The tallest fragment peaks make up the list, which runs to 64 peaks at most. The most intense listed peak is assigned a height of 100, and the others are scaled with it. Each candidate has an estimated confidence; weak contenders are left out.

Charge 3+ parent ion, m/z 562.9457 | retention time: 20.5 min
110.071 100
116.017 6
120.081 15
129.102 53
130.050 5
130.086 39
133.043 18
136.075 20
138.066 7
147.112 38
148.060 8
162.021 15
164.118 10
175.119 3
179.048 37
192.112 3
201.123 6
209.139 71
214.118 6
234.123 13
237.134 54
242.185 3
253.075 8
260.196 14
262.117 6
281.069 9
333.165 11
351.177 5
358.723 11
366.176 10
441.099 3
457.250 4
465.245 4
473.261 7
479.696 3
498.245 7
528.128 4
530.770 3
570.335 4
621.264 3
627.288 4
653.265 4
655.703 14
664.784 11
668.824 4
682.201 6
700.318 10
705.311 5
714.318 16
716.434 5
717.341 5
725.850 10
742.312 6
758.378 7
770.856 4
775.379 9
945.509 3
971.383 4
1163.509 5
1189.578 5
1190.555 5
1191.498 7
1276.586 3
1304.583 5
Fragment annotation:
147.11: y1 +K
260.20: y2 +L
716.43: y6
358.72: y6++
945.51: y8 +ND
473.26: y8++
530.77: y9++ +D
1189.58: y10 +E
668.82: y11++ +F
725.85: y12++ +N
775.38: y13++ +V
237.13: b2 +HV
351.18: b3 +N
498.25: b4 +F
627.29: b5 +E
742.31: b6 +D
971.38: b8 +ND
621.26: b10++ +NR
664.78: b11++ +S
714.32: b12++ +V
770.86: b13++ +L
129.10: y1-H2O
130.09: y1-NH3
242.19: y2-H2O
717.34: y12-NH3++
333.17: b3-H2O
705.31: b12-H2O++
209.14: a2
214.12: int. VN
234.12: int. NF-CO
262.12: int. NF
457.25: int. NRSV
110.07: H immonium
120.08: F immonium
Proposed peptides:
- HVNFEDNDNRSVLK: high
PTMs: none
Monoisotopic mass: 1685.8121 Da
Precursor mass error: +1.9 ppm
Matched intensity: 69%
Order taken from the database: N7-D8, N9-R10

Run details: Biological source: Homo sapiens. Sample details: material: urine; clinical group: healthy; extract: protein fraction (ultrafiltration retentate, digested); fraction: fraction 7-9; method: LC-MS/MS, Q Exactive. Fragmented using HCD.